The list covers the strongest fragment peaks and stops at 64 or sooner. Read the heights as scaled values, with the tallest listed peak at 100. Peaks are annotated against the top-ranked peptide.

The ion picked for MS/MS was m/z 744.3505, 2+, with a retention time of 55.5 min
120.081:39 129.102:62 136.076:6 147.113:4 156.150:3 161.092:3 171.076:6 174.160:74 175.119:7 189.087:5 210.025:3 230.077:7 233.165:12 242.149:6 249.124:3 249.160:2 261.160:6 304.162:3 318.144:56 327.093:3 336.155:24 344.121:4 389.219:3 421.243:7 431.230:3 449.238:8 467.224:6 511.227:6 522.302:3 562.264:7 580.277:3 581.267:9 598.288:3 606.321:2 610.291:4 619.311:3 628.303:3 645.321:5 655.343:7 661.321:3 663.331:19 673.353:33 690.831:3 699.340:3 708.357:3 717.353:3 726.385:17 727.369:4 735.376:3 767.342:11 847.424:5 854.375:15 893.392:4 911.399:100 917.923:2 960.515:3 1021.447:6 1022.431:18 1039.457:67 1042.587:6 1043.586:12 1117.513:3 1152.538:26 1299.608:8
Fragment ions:
| m/z | ion |
|---|---|
| 175.12 | y1 +R |
| 304.16 | y2 +E |
| 467.22 | y3 +Y |
| 581.27 | y4 +N |
| 767.34 | y5 +W |
| 854.38 | y6 +S |
| 911.40 | y7 +G |
| 1039.46 | y8 +Q |
| 1152.54 | y9 +L |
| 1299.61 | y10 +F |
| 189.09 | b2 +ST |
| 336.16 | b3 +F |
| 449.24 | b4 +L |
| 893.39 | y7-H2O |
| 1021.45 | y8-H2O |
| 1022.43 | y8-NH3 |
| 511.23 | y8-H2O^2+ |
| 171.08 | b2-H2O |
| 318.14 | b3-H2O |
| 431.23 | b4-H2O |
| 161.09 | a2 |
| 421.24 | a4 |
| 233.17 | int(FL-CO) |
| 242.15 | int(LQ) |
| 249.12 | int(TF) |
| 261.16 | int(FL) |
| 389.22 | int(FLQ) |
| 120.08 | Imm-F |
| 136.08 | Imm-Y |
Proposed peptide: STFLQGSWNYER - firm, 99%
Formula: C67H94N18O21
Calculated monoisotopic mass: 1486.6841 Da
Matched intensity: 59%

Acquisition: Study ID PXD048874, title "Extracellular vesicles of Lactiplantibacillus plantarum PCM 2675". The proteins underwent trypsin digestion. Data were collected on Q Exactive HF.